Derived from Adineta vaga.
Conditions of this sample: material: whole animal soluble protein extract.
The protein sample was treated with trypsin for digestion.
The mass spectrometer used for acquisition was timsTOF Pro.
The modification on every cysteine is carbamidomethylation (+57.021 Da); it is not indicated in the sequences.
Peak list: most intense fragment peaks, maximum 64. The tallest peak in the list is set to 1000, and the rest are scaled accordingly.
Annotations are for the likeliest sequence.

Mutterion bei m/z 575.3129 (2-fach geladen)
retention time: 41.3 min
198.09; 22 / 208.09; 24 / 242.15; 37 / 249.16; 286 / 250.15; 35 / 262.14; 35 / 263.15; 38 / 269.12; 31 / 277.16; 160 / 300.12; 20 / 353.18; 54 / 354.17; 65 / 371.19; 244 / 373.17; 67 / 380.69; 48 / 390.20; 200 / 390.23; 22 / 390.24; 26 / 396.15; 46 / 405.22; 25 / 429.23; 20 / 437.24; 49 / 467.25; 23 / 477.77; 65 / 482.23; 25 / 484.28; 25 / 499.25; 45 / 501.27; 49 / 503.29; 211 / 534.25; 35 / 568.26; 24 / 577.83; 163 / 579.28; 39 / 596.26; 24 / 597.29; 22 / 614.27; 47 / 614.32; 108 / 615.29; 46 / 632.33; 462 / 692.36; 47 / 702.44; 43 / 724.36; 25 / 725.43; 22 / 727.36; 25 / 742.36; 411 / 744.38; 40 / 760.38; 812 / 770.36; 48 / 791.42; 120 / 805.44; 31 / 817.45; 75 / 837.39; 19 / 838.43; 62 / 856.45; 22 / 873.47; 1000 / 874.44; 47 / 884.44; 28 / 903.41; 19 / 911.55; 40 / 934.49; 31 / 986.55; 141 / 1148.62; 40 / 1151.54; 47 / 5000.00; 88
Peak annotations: {"873.47": "y7", "760.38": "y6", "632.33": "y5", "249.16": "a2", "371.19": "int(IQE)", "503.29": "y4", "390.20": "y3", "277.16": "b2", "986.55": "y8", "614.32": "y5-H2O", "373.17": "y3-NH3", "501.27": "b4-NH3", "437.24": "y7++", "380.69": "y6++", "615.29": "y5-NH3", "499.25": "int(QEIQ)", "242.15": "int(IQ)", "262.14": "y2", "390.24": "b3", "484.28": "int(LIQE)", "856.45": "y7-NH3"}
Peptide candidates: {"YLIQEIQDK": 0.99}
PTMs: none
Elemental formula: C52H84N12O17
Monoisotopic mass: 1148.6077 Da
Explained intensity: 65%
Bond coverage: 7 of 8
Measured neutral mass: 1148.611 Da
Order taken from the database: D8-K9